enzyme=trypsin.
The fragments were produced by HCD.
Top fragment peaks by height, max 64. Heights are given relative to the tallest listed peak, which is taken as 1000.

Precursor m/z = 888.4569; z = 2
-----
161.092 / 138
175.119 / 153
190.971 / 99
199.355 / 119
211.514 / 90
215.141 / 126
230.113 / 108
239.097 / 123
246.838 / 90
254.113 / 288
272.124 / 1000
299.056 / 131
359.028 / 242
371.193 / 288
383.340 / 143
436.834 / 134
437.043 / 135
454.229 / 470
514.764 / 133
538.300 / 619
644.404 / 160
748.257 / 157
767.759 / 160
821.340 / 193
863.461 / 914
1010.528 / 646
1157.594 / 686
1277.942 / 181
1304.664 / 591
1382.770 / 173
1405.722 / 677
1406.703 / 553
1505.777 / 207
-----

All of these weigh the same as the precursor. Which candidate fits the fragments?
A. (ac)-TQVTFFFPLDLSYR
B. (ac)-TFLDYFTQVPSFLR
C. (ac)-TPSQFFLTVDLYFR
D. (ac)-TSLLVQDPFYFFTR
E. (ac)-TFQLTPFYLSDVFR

(ac)-TQVTFFFPLDLSYR, option A.

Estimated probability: 0.99
Peak annotations:
175.119: y1
254.113: b2-H2O
272.124: b2
371.193: b3
454.229: b4-H2O
538.300: y4
863.461: y7
1010.528: y8
1157.594: y9
1304.664: y10
1405.722: y11